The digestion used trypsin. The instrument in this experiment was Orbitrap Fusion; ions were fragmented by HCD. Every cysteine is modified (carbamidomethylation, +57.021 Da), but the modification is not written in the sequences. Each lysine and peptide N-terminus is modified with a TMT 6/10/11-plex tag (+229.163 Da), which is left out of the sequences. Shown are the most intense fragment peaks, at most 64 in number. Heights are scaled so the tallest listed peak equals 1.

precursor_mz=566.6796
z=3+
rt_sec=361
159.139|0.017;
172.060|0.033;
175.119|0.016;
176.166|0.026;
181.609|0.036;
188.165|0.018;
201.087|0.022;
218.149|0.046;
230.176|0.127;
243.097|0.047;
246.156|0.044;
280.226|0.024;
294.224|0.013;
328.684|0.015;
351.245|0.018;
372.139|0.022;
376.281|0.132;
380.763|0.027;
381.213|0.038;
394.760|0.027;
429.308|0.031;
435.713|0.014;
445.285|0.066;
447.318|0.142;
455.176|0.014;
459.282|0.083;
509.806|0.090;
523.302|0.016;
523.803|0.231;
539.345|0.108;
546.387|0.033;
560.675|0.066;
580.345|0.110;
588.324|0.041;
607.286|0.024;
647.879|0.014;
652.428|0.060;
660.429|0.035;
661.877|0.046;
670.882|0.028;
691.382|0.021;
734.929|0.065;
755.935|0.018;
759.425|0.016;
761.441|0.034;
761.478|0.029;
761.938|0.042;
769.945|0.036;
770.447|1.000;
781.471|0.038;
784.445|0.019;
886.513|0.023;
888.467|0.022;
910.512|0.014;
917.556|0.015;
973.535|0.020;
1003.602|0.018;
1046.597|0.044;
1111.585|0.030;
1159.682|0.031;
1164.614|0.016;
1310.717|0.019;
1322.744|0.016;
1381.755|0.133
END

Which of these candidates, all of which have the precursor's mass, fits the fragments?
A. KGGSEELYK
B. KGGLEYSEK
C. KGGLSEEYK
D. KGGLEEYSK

Final answer: A, KGGSEELYK. Series b and y, matched ions: 16 for A, 5 for B, 8 for C and 5 for D.

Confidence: near certain
Assigned peaks: 376.281 -> y1; 539.345 -> y2; 652.428 -> y3; 781.471 -> y4; 910.512 -> y5; 1111.585 -> y8; 294.224 -> b1++; 351.245 -> b3++; 394.760 -> b4++; 917.556 -> b5; 459.282 -> b5++; 1046.597 -> b6; 523.803 -> b6++; 1159.682 -> b7; 580.345 -> b7++; 1322.744 -> b8; 661.877 -> b8++; 560.675 -> precursor-H2O+++